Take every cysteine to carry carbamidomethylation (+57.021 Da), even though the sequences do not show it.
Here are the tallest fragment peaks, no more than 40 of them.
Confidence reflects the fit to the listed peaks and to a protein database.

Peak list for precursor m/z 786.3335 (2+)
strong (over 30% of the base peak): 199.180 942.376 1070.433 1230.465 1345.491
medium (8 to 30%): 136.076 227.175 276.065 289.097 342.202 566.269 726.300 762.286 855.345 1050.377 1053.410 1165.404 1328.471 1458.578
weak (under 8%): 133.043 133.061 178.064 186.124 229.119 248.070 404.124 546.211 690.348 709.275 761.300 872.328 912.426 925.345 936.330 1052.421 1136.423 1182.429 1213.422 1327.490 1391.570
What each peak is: y10 (1345.491), y7 (942.376), a2 (199.180), y9 (1230.465), y8 (1070.433), b2 (227.175), y5 (726.300), y6 (855.345), y11 (1458.578), y8-NH3 (1053.410), int. DC (276.065), b3 (342.202), y10-NH3 (1328.471), y4 (566.269), immonium Y (136.076), int. CQ (289.097), y8-H2O (1052.421), immonium C(cam) (133.043), y7-NH3 (925.345), int. DC-CO (248.070), int. LD (229.119), y10-H2O (1327.490), y5-NH3 (709.275), int. DCQ (404.124)
Peptide candidates:
1. ILDCQSECRNNY: very high, 99%
Modified residues: only the fixed ones
Formula: C62H98N20O24S2
Monoisotopic mass: 1570.6504 Da
Error: +1.3 ppm
Explained intensity: 82%
Bonds covered: 8 of 11
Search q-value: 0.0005
From protein: Protein disulfide-isomerase A6 homolog (pdi-6, Q11067)
Protein's organism: Caenorhabditis elegans
Neutral mass: 1570.652 Da
Cleavage: one end was not made by the enzyme
Residues the ladder does not order: R9-Y12

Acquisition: Sample from Caenorhabditis elegans. The sample: strain: syp-4::ha(ie29); gfp::cosa-1(meIs8); genotype: HA-tagged SYP-4, GFP-tagged COSA-1; material: meiotic nuclei from germline; time: young adult (48 hours after L1); medium: peptone-enriched nematode growth medium with E. coli OP50; treatment: bait: anti-HA antibody (SYP-4::HA); extract: anti-HA immunoprecipitation, in-gel digestion. Digestion was done with chymotrypsin.